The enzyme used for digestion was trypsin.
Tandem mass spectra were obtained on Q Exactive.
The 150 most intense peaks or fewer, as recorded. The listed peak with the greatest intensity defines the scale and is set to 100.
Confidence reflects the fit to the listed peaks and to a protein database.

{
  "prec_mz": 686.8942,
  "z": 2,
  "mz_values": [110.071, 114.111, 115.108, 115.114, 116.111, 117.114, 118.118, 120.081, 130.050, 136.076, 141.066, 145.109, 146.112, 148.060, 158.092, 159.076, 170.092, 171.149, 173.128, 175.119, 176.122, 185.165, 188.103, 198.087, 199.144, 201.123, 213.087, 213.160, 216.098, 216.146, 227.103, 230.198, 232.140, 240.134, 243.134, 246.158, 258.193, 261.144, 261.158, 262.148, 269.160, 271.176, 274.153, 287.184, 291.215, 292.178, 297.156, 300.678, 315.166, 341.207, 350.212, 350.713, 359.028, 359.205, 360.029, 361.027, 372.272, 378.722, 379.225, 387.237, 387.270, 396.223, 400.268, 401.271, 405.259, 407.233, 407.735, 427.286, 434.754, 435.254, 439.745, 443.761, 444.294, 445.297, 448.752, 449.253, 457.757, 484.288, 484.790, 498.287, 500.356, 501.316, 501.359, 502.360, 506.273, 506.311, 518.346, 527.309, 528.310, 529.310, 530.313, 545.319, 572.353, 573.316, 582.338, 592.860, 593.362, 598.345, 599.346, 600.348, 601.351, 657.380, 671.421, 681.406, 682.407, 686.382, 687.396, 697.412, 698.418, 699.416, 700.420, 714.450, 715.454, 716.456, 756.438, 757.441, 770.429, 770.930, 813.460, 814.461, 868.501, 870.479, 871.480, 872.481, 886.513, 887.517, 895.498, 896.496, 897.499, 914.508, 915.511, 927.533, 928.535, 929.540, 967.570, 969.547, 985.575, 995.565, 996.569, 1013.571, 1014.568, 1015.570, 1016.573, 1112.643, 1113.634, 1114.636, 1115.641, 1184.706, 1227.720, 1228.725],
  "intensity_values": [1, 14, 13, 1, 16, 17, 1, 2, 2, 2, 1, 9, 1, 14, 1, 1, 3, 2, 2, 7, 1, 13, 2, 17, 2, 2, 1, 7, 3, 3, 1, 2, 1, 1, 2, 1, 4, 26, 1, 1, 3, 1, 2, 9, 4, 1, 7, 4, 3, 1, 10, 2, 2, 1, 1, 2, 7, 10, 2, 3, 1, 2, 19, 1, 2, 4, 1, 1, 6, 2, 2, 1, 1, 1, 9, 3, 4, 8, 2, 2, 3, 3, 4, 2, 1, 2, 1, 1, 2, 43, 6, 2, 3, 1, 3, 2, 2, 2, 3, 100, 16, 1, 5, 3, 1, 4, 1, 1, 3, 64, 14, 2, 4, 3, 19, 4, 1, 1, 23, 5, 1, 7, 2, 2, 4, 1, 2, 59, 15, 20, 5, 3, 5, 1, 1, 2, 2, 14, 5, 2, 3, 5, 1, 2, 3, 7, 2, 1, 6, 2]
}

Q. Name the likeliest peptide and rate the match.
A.
  [iTRAQ4plex]-AALEAVGGTVVLE: near certain

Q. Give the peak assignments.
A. [(148.06, "y1"), (261.14, "y2"), (216.15, "b1"), (287.18, "b2"), (400.27, "b3"), (529.31, "b4"), (600.35, "b5"), (699.42, "b6"), (756.44, "b7"), (813.46, "b8"), (914.51, "b9"), (1013.57, "b10"), (1112.64, "b11"), (130.05, "y1-18"), (243.13, "y2-18"), (599.35, "y6-18"), (582.34, "b5-18"), (681.41, "b6-18"), (896.50, "b9-18"), (995.57, "b10-18"), (372.27, "a3"), (501.32, "a4"), (572.35, "a5"), (671.42, "a6"), (886.51, "a9"), (985.58, "a10"), (141.07, "int. GT-18"), (159.08, "int. GT"), (171.15, "int. VV-28"), (173.13, "int. TV-28"), (185.17, "int. VL-28"), (198.09, "int. GGT-18"), (199.14, "int. VV"), (201.12, "int. TV"), (213.16, "int. VL"), (216.10, "int. GGT"), (315.17, "int. VGGT"), (145.11, "intact tag"), (114.11, "tag reporter"), (115.11, "tag reporter"), (115.11, "tag reporter"), (116.11, "tag reporter"), (117.11, "tag reporter"), (118.12, "tag reporter iso1"), (146.11, "intact tag iso1"), (262.15, "y2 iso1"), (401.27, "b3 iso1"), (530.31, "b4 iso1"), (601.35, "b5 iso1"), (682.41, "b6-18 iso1"), (700.42, "b6 iso1"), (757.44, "b7 iso1"), (814.46, "b8 iso1"), (887.52, "a9 iso1"), (897.50, "b9-18 iso1"), (915.51, "b9 iso1"), (996.57, "b10-18 iso1")]

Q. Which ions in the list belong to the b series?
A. b1, b2, b3, b4, b5, b6, b7, b8, b9, b10 and b11.